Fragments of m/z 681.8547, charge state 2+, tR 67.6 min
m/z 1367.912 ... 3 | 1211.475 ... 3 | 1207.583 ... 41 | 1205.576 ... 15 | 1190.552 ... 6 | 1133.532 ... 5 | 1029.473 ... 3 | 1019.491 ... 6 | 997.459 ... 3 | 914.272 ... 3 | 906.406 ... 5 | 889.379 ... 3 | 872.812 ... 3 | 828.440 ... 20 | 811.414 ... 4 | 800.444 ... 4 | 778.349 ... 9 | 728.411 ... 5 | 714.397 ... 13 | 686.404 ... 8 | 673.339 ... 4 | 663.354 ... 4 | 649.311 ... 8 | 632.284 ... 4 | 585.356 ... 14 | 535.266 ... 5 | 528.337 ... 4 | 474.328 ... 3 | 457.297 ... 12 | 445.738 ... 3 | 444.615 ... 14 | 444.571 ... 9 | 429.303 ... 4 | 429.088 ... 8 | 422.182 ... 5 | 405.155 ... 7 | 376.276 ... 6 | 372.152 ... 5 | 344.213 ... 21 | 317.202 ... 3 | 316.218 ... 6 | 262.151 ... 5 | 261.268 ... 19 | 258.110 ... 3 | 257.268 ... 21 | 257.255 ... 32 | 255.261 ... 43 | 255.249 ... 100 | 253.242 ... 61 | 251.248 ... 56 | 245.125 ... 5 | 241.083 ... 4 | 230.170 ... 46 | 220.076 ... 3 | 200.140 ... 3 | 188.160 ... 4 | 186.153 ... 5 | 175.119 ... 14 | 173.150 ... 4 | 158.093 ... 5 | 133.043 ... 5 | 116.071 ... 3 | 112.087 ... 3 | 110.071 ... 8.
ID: [TMT6plex]-NLQENIC[Carbamidomethyl]SR
Certainty: almost certain
Modifications: a TMT 6/10/11-plex tag on the N-terminus and carbamidomethylation on C7 | Molecular formula: C52[13C]4H96N17[15N]O19S | Theoretical neutral mass: 1361.6924 Da | Precursor mass error: +1.8 ppm | Backbone bonds with an ion: 8 of 8 | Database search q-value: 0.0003 | Neutral mass: 1361.695 Da | Residues whose order the peaks leave open: none
What each peak is: 112.087 imm R-NH3; 133.043 imm C(cam); 158.093 y1-NH3; 175.119 y1; 230.170 cleaved tag; 245.125 y2-NH3; 262.151 y2; 316.218 a1; 344.213 b1; 372.152 internal-QEN; 405.155 y3-NH3; 422.182 y3; 429.303 a2; 457.297 b2; 535.266 y4; 585.356 b3; 632.284 y5-NH3; 649.311 y5; 673.339 prec-NH3++; 686.404 a4; 714.397 b4; 778.349 y6; 800.444 a5; 811.414 b5-NH3; 828.440 b5; 889.379 y7-NH3; 906.406 y7; 1019.491 y8

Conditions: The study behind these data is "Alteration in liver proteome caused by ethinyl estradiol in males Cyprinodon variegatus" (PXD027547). Sample origin: Cyprinodon variegatus. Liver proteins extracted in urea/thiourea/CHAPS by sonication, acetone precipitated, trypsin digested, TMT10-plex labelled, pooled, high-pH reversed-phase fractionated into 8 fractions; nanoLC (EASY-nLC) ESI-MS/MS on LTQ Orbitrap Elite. The sample: run type: fraction series; material: liver; sex: male; TMT mix: 5 ethinyl estradiol 100 ng/L pools and 5 solvent control (DMSO) pools; time: 7 days exposure. Digestion protease: trypsin. Instrument = LTQ Orbitrap Elite.